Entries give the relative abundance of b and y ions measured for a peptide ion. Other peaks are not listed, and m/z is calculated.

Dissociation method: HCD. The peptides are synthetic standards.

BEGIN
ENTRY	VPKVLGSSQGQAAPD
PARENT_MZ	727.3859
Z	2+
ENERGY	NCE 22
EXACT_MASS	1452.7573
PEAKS
197.1284 Th / 1 [b2]
231.0975 Th / 100 [y2]
302.1347 Th / 11 [y3]
325.2234 Th / 2 [b3]
373.1718 Th / 2 [y4]
424.2918 Th / 2 [b4]
501.2303 Th / 1 [y5]
537.3759 Th / 7 [b5]
541.3036 Th / 1 [b11^2]
558.2518 Th / 1 [y6]
576.8222 Th / 6 [b12^2]
594.3973 Th / 1 [b6]
612.3408 Th / 47 [b13^2]
629.3253 Th / 1 [y13^2]
660.8671 Th / 4 [b14^2]
677.8517 Th / 4 [y14^2]
681.4294 Th / 3 [b7]
686.3104 Th / 1 [y7]
768.4614 Th / 1 [b8]
773.3424 Th / 2 [y8]
860.3745 Th / 1 [y9]
896.5200 Th / 3 [b9]
917.3959 Th / 5 [y10]
953.5414 Th / 1 [b10]
1030.4800 Th / 2 [y11]
1081.6000 Th / 5 [b11]
1129.5483 Th / 1 [y12]
1152.6372 Th / 9 [b12]
1223.6743 Th / 69 [b13]
END

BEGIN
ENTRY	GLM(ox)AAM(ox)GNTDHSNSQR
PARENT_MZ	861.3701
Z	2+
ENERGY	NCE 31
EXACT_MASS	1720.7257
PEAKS
318.1482 Th / 50 [b3]
389.1853 Th / 22 [b4]
460.2224 Th / 26 [b5]
504.2525 Th / 17 [y4]
591.2845 Th / 55 [y5]
631.7626 Th / 19 [y11^2]
702.7997 Th / 30 [y13^2]
728.3434 Th / 86 [y6]
776.3174 Th / 18 [y14^2]
843.3704 Th / 21 [y7]
944.4180 Th / 17 [y8]
1115.4824 Th / 100 [y10]
1262.5178 Th / 26 [y11]
1333.5549 Th / 20 [y12]
END

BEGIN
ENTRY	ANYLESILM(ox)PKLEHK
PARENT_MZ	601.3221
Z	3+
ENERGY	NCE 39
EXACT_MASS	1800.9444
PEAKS
147.1128 Th / 24 [y1]
186.0873 Th / 100 [b2]
207.1108 Th / 2 [y3^2]
284.1717 Th / 31 [y2]
349.1506 Th / 26 [b3]
376.2267 Th / 3 [y6^2]
413.2143 Th / 10 [y3]
449.7444 Th / 5 [y7^2]
462.2347 Th / 2 [b4]
506.2864 Th / 7 [y8^2]
526.2984 Th / 15 [y4]
562.8284 Th / 3 [y9^2]
606.3445 Th / 12 [y10^2]
654.3933 Th / 9 [y5]
670.8658 Th / 3 [y11^2]
727.4078 Th / 2 [y12^2]
751.4461 Th / 65 [y6]
898.4815 Th / 9 [y7]
904.4775 Th / 2 [b8]
1011.5656 Th / 10 [y8]
1211.6816 Th / 4 [y10]
1340.7242 Th / 1 [y11]
END